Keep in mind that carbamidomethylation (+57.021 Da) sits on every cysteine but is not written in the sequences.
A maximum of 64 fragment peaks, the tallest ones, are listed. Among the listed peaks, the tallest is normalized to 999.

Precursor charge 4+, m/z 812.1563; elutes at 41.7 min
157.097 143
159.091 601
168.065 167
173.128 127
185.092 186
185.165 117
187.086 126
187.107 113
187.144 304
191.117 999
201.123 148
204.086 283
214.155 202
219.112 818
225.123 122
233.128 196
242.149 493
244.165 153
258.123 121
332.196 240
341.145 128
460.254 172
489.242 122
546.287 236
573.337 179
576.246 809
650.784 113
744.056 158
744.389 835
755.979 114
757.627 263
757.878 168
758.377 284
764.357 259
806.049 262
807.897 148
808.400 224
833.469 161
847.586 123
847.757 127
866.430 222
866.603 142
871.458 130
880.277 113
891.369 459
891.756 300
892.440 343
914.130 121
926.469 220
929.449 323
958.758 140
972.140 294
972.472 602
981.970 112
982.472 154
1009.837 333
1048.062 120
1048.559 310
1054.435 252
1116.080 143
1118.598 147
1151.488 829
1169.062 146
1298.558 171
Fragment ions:
ion	m/z
imm W	159.091
a(2)	191.117
internal IQ-CO	214.155
b(2)	219.112
internal IQ	242.149
internal WA	258.123
b(3)	332.196
b(4)	460.254
y(5)	489.242
b(5)	573.337
y(11)++	576.246
y(27)++++	757.627
y(27)++++ isotope	757.878
y(22)+++	806.049
precursor-NH3++++	807.897
y(9)	891.369
y(24)+++	891.756
y(25)+++	929.449
y(26)+++	972.140
y(26)+++ isotope	972.472
y(27)+++	1009.837
b(18)++	1048.062
y(10)	1054.435
y(11)	1151.488
y(12)	1298.558
Interpretation: AFIQLWAFDAVKGKCVLFPYGGCQGNGNK (prob. 90%)
Modifications: only the fixed ones
Elemental formula: C149H221N39O39S2
Precursor error: +0.3 ppm
Matched intensity: 56%
Bonds covered: 10 of 28
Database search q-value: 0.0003
Observed mass: 3244.596 Da
Order taken from the database: A1-F2, W6-A7, F8-L17, G21-Q24, G25-K29

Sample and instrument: Recorded for this sample: material: plasma. The proteins underwent trypsin digestion. The fragmentation method was HCD.